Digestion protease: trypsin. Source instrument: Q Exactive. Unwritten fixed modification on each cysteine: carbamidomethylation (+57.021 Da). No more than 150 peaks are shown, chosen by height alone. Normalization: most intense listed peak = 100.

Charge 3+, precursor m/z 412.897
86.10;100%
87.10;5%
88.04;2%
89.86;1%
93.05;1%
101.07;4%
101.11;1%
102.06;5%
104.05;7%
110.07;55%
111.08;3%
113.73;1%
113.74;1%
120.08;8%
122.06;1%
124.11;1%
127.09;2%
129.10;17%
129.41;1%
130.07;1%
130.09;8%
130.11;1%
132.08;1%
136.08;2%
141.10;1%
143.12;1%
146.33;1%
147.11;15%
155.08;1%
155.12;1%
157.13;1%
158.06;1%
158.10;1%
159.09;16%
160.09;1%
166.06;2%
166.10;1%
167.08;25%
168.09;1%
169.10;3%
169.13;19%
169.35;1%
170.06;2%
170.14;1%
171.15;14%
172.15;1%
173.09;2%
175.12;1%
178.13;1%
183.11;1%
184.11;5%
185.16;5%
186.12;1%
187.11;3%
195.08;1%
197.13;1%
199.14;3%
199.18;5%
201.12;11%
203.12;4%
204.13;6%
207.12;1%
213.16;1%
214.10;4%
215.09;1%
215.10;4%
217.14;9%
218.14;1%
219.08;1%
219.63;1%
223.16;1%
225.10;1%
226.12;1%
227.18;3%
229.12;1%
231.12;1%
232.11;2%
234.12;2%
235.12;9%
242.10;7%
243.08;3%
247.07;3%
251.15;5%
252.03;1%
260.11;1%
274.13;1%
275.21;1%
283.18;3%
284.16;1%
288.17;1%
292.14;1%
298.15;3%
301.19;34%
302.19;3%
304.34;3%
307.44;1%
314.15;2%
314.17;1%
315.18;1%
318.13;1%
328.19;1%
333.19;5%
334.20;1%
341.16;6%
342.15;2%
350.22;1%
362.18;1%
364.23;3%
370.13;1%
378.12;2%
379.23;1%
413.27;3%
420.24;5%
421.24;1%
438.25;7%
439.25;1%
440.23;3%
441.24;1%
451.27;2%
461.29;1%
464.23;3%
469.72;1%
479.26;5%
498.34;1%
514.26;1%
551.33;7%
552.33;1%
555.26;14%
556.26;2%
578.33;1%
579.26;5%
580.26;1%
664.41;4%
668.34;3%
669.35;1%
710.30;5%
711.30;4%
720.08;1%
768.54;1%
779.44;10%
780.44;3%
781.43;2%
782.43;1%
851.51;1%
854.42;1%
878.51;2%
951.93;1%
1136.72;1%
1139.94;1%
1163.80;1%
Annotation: 86.10 is imm(L/I) | 87.10 is imm(L/I) 13C | 88.04 is imm(D) | 101.07 is a1 | 101.11 is imm(K) | 104.05 is imm(M) | 110.07 is imm(H) | 111.08 is imm(H) 13C | 127.09 is int. PG-CO | 129.10 is y1-H2O | 130.09 is y1-NH3 | 147.11 is y1 | 155.08 is int. PG | 171.15 is int. VV-CO | 172.15 is int. VV-CO 13C | 186.12 is y2-H2O | 187.11 is y2-NH3 | 199.14 is int. VV | 199.18 is int. IL-CO | 201.12 is int. DI-CO | 203.12 is int. MV-CO | 204.13 is y2 | 207.12 is int. HP-CO | 215.10 is int. VD | 219.63 is y4++ | 223.16 is int. LH-CO | 227.18 is int. IL | 229.12 is int. DI | 231.12 is int. MV | 232.11 is a2 | 235.12 is int. HP | 242.10 is b2-H2O | 243.08 is b2-NH3 | 251.15 is int. LH | 260.11 is b2 | 283.18 is y3-H2O | 284.16 is y3-NH3 | 292.14 is int. HPG | 301.19 is y3 | 302.19 is y3 13C | 314.17 is int. VVD | 328.19 is int. VDI | 341.16 is b3-H2O | 342.15 is b3-NH3 | 364.23 is int. ILH | 420.24 is y4-H2O | 421.24 is y4-H2O 13C | 438.25 is y4 | 439.25 is y4 13C | 440.23 is b4-H2O | 441.24 is b4-H2O 13C | 461.29 is int. ILHP | 479.26 is int. DILH | 551.33 is y5 | 552.33 is y5 13C | 555.26 is b5-H2O | 556.26 is b5-H2O 13C | 664.41 is y6 | 668.34 is b6-H2O | 669.35 is b6-H2O 13C | 779.44 is y7 | 780.44 is y7 13C | 781.43 is b7-H2O | 782.43 is b7-H2O 13C | 878.51 is y8
Suggested sequence: QMVVDILHPGK
Confidence: 99%
PTMs: none
Formula: C55H93N15O15S
Monoisotopic mass: 1235.6696 Da
Intensity explained: 69%
Backbone bonds with an ion: 9 of 10
Residues the ladder does not order: Q1-M2